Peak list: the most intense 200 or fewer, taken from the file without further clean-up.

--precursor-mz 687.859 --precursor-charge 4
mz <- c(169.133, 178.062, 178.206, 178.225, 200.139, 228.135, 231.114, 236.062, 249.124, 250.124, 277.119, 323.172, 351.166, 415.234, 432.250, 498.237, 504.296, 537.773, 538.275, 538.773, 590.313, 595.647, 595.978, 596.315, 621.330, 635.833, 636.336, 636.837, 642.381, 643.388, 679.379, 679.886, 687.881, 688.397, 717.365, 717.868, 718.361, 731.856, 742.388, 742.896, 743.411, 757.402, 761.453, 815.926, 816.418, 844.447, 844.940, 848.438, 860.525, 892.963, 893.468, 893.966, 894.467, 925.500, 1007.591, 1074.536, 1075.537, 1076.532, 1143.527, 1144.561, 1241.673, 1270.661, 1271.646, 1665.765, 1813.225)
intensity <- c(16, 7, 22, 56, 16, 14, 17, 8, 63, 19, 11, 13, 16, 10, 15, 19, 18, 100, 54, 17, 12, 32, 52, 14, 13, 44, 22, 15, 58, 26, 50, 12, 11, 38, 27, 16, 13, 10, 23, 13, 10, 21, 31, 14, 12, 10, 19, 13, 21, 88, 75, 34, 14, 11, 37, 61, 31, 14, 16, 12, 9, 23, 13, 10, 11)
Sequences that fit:
1) NLNK[GG]IIDINYYPVPEAC[Carbamidomethyl]LSNKR	90%
Elemental formula: C121H194N34O37S | Theoretical neutral mass: 2747.4065 Da | Intensity explained: 31% | Bond coverage: 7 of 21 | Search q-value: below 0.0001 | Protein: Ribonucleoside-diphosphate reductase large subunit (RRM1, P23921) | Position in protein: 476-497 | Measured neutral mass: 2747.407 Da | Residues whose order the peaks leave open: N1-L2, N3-D7, I8-Y10, P12-V13, P14-E15, A16-L18, S19-R22
Explained peaks: y4+ 504.296; y7+ +AC[Carbamidomethyl]L 848.438; y9+ +PE 1074.536; y9++ 537.773; y11+ +PV 1270.661; y11++ 635.833; y12++ +Y 717.365; b2+ +NL 228.135; b7+ 925.500; a2+ 200.139; y9++ 13C 538.275; y9++ 13C2 538.773; y11++ 13C 636.336; y11++ 13C2 636.837; y12++ 13C 717.868; y9+ 13C 1075.537; y9+ 13C2 1076.532

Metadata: Sample organism: Homo sapiens. The sample: strain: HEK293T; material: cells; genotype: mysterin RZ finger mutant (H4509A) overexpression; extract: K-ε-GG ubiquitin remnant peptide enrichment. Digestion enzyme: trypsin. Mass spectrometer Orbitrap Fusion Lumos, fragmentation HCD.